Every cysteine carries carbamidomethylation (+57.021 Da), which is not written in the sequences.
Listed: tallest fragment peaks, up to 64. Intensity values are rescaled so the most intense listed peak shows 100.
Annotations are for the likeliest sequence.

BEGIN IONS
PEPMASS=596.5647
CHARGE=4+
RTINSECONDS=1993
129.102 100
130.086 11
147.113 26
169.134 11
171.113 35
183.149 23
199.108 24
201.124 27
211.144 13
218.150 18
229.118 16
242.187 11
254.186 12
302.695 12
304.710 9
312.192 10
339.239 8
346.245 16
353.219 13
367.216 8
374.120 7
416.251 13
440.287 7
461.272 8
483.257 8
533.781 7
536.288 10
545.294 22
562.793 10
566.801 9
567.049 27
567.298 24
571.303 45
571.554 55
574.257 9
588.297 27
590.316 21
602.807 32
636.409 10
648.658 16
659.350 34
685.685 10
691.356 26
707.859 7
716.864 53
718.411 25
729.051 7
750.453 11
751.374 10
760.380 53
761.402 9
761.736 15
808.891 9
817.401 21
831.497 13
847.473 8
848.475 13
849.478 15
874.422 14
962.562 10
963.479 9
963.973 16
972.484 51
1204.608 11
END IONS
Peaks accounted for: y1 (147.11), y2 (218.15), y3 (346.25), y4 (461.27), y5 (590.32), y6 (718.41), y7 (831.50), y7(2+) (416.25), y9(2+) (545.29), y10 (1204.61), y10(2+) (602.81), y11(2+) (659.35), y12(2+) (716.86), y13(2+) (760.38), y14(2+) (817.40), y15(2+) (874.42), y17(2+) (972.48), y17(3+) (648.66), y18(3+) (691.36), y19(3+) (729.05), y20(3+) (761.40), y20(4+) (571.30), b2 (199.11), b3 (312.19), b4 (440.29), b6 (636.41), b7 (750.45), b10(2+) (533.78), y1-H2O (129.10), y1-NH3 (130.09), y2-NH3 (201.12), y9-H2O(2+) (536.29), y12-H2O(2+) (707.86), y13-H2O(2+) (751.37), y14-NH3(2+) (808.89), y17-H2O(2+) (963.48), y17-NH3(2+) (963.97), b7-NH3(2+) (367.22), b8-NH3 (847.47), a2 (171.11), int. PI-CO (183.15), int. PI (211.14), int. DI (229.12), int. IK (242.19), int. PIK (339.24), int. DEE (374.12), y20(4+)+i (571.55), y20(3+)+i (761.74)
Top hit: TPIKPVNNSDIDEEIKEDKAK (confidence 99%)
Modified residues: none
Molecular formula: C102H171N27O38
Monoisotopic mass: 2382.2278 Da
Precursor error: +0.8 ppm
Matched intensity: 82%
Cleavages seen: 18 of 20
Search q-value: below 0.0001
Protein: Chaperone protein HtpG (htpG, A0AA86AMI3)
Species: Sulfurospirillum multivorans
Precursor neutral mass: 2382.230 Da

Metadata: The study's record names Sulfurospirillum multivorans and Sulfurospirillum cavolei NBRC 109482. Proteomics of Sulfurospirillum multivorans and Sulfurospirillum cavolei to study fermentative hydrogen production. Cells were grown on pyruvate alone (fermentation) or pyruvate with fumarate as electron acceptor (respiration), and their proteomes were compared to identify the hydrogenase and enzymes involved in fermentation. Experimental condition: material: cells; extract: crude extract, short SDS gel cleanup. Protease used: trypsin. Instrument: Orbitrap Fusion; fragmentation: HCD.